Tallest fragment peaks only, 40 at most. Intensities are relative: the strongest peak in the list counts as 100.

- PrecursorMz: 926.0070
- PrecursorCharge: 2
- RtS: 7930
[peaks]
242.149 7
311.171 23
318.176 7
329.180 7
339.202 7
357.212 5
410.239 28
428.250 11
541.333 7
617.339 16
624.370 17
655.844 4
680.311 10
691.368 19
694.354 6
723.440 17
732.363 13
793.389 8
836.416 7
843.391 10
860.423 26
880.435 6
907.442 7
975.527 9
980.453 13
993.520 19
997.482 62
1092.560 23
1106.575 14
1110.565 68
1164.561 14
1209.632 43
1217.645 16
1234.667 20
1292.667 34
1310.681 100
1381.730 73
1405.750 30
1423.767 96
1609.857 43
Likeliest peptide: (carb)-VVSVLTVLHQDWLNGK
Estimated probability: 70%
Measured neutral mass: 1849.999 Da
Annotation: 318.176: y3+ +NGK | 617.339: y5+ +WL | 732.363: y6+ +D | 860.423: y7+ +Q | 997.482: y8+ +H | 1110.565: y9+ +L | 1209.632: y10+ +V | 1310.681: y11+ +T | 655.844: y11++ | 1423.767: y12+ +L | 1609.857: y14+ +SV | 242.149: b2+ +(carb)-VV | 329.180: b3+ +S | 428.250: b4+ +V | 541.333: b5+ +L | 1234.667: b11+ | 843.391: y7-NH3+ | 980.453: y8-NH3+ | 1092.560: y9-H2O+ | 1292.667: y11-H2O+ | 1405.750: y12-H2O+ | 311.171: b3-H2O+ | 410.239: b4-H2O+ | 624.370: b6-H2O+ | 723.440: b7-H2O+ | 1217.645: b11-NH3+

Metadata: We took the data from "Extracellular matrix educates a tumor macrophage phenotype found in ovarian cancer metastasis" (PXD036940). Source organism: Homo sapiens. Sample details: clinical group: ovarian cancer metastasis; extract: ECM enrichment, urea solubilization, trypsin digest. Enzyme used for proteolysis: trypsin. The mass spectrometer used for acquisition was Q Exactive.